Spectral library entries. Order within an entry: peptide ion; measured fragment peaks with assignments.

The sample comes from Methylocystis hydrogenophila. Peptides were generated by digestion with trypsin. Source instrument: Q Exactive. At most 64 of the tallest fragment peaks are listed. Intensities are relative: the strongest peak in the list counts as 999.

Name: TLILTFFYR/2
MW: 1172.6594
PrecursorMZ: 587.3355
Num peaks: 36
84.045 24
84.081 54
86.097 777 immonium L/I
97.474 26
101.071 34
102.056 24
110.072 58
120.081 142 immonium F
129.102 54
136.076 98 immonium Y
142.928 16
143.118 62
147.113 22
157.133 17
175.119 148 y1
186.087 21
187.144 999 a2
197.128 17 b2-18
199.180 153 int LI-28
201.124 24
215.139 762 b2
227.175 74 int LI
283.203 18
321.154 23 y2-17
328.225 136 b3
468.224 24 y3-17
485.251 62 y3
577.824 19
597.824 21
632.321 133 y4
678.373 34
733.365 406 y5
777.434 27
846.449 554 y6
947.533 69
959.537 477 y7
Confidence: confident, 99%

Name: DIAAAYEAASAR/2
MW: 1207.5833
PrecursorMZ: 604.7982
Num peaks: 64
84.081 58
86.097 275 immonium L/I
110.072 159
115.087 75 int AA-28
120.081 101
129.102 73
130.086 43
136.076 157 immonium Y
143.081 168 int AA
147.113 75
157.134 100 int IA-28
159.092 61
169.097 79
175.119 158 y1
185.092 43
185.128 75 int IA
187.108 66
188.071 51
197.128 69
201.123 999 a2
205.097 431
207.113 85
212.103 61
214.119 90 int AAA
229.118 578 b2
230.116 46
240.134 81
242.150 161
246.156 42 y2
258.145 45
276.134 112
283.140 326
284.160 46
300.155 461 b3
301.152 179 int AASA
311.171 137
329.145 54
329.182 142
333.189 128 y3
337.186 58
354.214 60
355.197 61
363.166 90
371.192 217 b4
372.230 44
377.196 106
382.208 185
400.219 94
404.225 116 y4
414.239 42
442.229 66 b5
475.263 241 y5
487.250 88
492.221 64
586.290 44 y6-18
676.322 45
689.362 49
767.367 527 y7
789.414 51
838.405 526 y8
876.447 45
909.442 399 y9
973.499 45
980.480 457 y10
Confidence: confident, 99%